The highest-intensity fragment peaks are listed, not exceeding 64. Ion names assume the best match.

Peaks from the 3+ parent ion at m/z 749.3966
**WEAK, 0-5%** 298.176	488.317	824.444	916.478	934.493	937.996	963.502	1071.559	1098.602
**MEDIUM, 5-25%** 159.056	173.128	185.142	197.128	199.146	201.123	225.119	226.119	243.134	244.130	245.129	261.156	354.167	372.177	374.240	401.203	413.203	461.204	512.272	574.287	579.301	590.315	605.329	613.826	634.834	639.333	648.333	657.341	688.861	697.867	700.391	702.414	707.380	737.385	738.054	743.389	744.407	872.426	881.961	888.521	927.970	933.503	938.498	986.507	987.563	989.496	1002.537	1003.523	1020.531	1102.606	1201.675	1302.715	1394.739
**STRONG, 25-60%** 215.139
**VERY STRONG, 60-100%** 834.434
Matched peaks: 261.156 -> y2 +NK, 374.240 -> y3 +I, 590.315 -> y5 +SE, 737.385 -> y6 +F, 834.434 -> y7 +P, 933.503 -> y8 +V, 1020.531 -> y9 +S, 579.301 -> y10^2 +H, 937.996 -> y16^2, 243.134 -> b2 +EL, 372.177 -> b3 +E, 613.826 -> b10^2, 657.341 -> b11^2 +S, 244.130 -> y2-NH3, 916.478 -> y8-NH3, 354.167 -> b3-H2O, 648.333 -> b11-H2O^2, 1394.739 -> b12-H2O, 697.867 -> b12-H2O^2, 927.970 -> b16-H2O^2, 215.139 -> a2, 743.389 -> precursor-H2O^3, 245.129 -> internal-PF, 461.204 -> internal-PFSE, 574.287 -> internal-PFSEI
Match: ELELDKFITHSVPFSEINK (confidence 99%)
Mods: none
Molecular formula: C103H160N24O32
Error: +2.2 ppm
Bonds covered: 10 of 18
Source protein: Alcohol dehydrogenase 1 (GSMUA_65010.1, A0A804I143)
Measured neutral mass: 2245.168 Da
Residues whose order the peaks leave open: E1-L2, L4-T9, S15-E16, N18-K19
Probable second peptide in the scan: VPTVDVSVVDLTVR [z=2] - 197.128 -> b2, 298.176 -> b3, 488.317 -> y4, 512.272 -> b5, 702.414 -> y6, 888.521 -> y8, 1102.606 -> y10, 1201.675 -> y11

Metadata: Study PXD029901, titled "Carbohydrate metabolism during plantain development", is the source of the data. The specimen is from Musa AAB Group. Recorded for this sample: material: fruit pulp; extract: phenol extraction, ammonium acetate precipitation, tryptic digest. Protein digestion was performed with trypsin. Spectra from Q Exactive.